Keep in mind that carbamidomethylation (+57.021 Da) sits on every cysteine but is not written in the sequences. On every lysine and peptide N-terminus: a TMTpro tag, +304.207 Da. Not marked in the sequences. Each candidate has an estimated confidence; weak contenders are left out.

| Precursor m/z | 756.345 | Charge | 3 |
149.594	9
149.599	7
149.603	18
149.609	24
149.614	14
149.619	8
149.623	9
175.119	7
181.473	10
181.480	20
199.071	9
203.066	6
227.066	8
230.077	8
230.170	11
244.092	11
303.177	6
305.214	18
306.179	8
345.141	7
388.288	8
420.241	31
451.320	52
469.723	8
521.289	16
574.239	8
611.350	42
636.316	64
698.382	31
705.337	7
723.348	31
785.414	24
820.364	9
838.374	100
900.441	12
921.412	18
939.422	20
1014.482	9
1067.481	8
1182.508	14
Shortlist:
1. DTDSDTQDANDSSCK: 99%
Elemental formula: C76[13C]14H145N21[15N]4O40S
Fragment ions:
203.066,internal DS
230.077,internal ND
244.092,internal QD
305.214,intact tag
306.179,y2++
345.141,internal DTQ
420.241,b1
451.320,y1
521.289,b2
611.350,y2
636.316,b3
698.382,y3
705.337,b4-H2O
723.348,b4
785.414,y4
820.364,b5-H2O
838.374,b5
900.441,y5
921.412,b6-H2O
939.422,b6
1014.482,y6
1067.481,b7
1182.508,b8

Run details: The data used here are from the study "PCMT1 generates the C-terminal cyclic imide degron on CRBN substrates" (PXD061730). Organisms in this study: Homo sapiens and Mus musculus. Sample conditions: run type: fraction series; material: hippocampus; tmt channels: wild type and Crbn knockout mice (4 each); fraction: 14. Cleaved with trypsin. How were the spectra acquired? On Orbitrap Eclipse, using HCD.